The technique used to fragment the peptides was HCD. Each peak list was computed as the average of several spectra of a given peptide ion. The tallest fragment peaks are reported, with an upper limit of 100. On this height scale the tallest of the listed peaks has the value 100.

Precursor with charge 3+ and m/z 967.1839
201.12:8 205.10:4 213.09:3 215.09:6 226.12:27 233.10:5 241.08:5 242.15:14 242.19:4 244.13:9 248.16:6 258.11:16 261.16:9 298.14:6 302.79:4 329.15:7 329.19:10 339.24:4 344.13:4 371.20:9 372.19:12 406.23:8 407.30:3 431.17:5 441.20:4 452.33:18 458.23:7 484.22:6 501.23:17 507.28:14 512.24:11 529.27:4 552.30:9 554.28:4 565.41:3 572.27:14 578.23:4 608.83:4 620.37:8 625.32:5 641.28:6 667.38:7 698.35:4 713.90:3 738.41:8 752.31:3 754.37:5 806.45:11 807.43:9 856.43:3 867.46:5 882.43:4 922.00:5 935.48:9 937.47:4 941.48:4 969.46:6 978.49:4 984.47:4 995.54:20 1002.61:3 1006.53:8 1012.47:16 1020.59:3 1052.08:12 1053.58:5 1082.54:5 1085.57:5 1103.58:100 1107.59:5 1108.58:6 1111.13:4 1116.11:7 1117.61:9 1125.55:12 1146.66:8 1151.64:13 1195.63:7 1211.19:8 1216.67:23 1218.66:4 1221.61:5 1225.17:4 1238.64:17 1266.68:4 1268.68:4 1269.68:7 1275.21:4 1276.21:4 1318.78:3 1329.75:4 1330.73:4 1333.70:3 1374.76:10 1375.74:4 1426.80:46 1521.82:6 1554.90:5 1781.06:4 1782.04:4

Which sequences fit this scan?
SLQEAVM(ox)EEIIK(hib)PILPAEWLTSATK
Match confidence: 99%

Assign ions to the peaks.
mz,ion
248.16,y2
406.23,y4
507.28,y5
620.37,y6
806.45,y7
935.48,y8
1006.53,y9
1103.58,y10
552.30,y10++
1216.67,y11
608.83,y11++
1329.75,y12
1426.80,y13
713.90,y13++
201.12,b2
329.19,b3
458.23,b4
529.27,b5
1085.57,y10-H2O
441.20,b4-NH3
512.24,b5-NH3
969.46,b9-CH4SO
1082.54,b10-CH4SO
1195.63,b11-CH4SO
298.14,PAE internal
329.15,QEA internal
371.20,LQE internal
484.22,PAEW internal
698.35,PAEWLT internal
1330.73,y12 13C

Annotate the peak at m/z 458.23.
m/z 458.23 is due to b4, that is, the first 4 residues (SLQE), charge 1+.

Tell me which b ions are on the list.
b2, b3, b4 and b5.

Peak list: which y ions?
y2, y4, y5, y6, y7, y8, y9, y10, y11, y12 and y13.

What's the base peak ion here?
m/z 1103.58 is y10: the last 10 residues (PAEWLTSATK), charge 1+.